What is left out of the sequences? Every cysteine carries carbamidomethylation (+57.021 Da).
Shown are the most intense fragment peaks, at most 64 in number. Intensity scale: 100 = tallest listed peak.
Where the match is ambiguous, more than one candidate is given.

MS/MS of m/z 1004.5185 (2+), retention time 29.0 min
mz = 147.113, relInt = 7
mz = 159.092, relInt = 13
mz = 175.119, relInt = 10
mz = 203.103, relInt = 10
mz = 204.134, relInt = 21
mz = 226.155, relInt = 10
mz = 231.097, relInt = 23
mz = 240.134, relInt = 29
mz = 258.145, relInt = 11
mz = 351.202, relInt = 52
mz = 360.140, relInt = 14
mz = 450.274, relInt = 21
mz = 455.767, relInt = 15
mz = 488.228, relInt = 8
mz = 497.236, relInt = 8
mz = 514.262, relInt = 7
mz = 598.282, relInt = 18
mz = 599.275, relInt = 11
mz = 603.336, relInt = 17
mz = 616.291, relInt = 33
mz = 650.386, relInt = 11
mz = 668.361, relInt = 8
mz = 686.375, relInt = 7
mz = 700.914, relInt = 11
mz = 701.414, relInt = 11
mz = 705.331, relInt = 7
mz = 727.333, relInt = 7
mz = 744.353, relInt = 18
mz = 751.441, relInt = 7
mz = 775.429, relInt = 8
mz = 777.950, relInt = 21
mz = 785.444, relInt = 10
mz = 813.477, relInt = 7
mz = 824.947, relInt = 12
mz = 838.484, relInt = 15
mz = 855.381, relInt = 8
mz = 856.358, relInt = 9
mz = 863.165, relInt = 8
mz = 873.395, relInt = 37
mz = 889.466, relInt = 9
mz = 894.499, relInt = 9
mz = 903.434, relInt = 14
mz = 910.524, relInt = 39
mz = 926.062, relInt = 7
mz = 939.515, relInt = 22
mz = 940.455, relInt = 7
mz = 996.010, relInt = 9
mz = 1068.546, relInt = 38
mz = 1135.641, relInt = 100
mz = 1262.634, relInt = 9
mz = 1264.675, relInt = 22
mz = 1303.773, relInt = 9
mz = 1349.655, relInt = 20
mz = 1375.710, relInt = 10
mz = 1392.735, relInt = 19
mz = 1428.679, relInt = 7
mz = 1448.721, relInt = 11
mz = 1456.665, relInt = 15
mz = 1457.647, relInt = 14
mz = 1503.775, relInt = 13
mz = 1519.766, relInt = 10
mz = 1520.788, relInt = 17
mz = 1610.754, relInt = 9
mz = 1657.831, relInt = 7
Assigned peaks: 147.113 y1; 204.134 y2; 351.202 y3; 450.274 y4; 650.386 y6; 751.441 y7; 939.515 y9; 1135.641 y11; 1264.675 y12; 1392.735 y13; 1520.788 y14; 824.947 y15²⁺; 889.466 y16²⁺; 231.097 b2; 360.140 b3; 488.228 b4; 616.291 b5; 744.353 b6; 873.395 b7; 1657.831 b15; 1375.710 y13-NH3; 1503.775 y14-NH3; 598.282 b5-H2O; 727.333 b6-NH3; 855.381 b7-H2O; 856.358 b7-NH3; 203.103 a2; 996.010 parent-NH3²⁺; 240.134 int(EK-H2O); 258.145 int(EK); 514.262 int(EKQQ)
First choice: TEEKQQEPVTSTSLVFGK
Confidence in the match: secure
Formula: C87H142N22O32
Mass error: +3.2 ppm
Backbone bonds with an ion: 13 of 17
Protein: Nuclear pore complex protein Nup153 (NUP153, P49790)
Location: 1103-1120
Taxon: Homo sapiens
Precursor neutral mass: 2007.022 Da
Residues whose order the peaks leave open: T1-E2, P8-V9, T10-S11, S13-L14

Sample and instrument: The analysed material came from Homo sapiens. Experimental condition: strain: HEK293T; material: cells; treatment: paclitaxel (mitotic arrest); time: mitosis; medium: DMEM with 10% fetal bovine serum; extract: anti-FLAG immunoprecipitation, in-gel digest. Digestion: trypsin. The mass spectrometer used was Q Exactive HF, with HCD as the fragmentation method.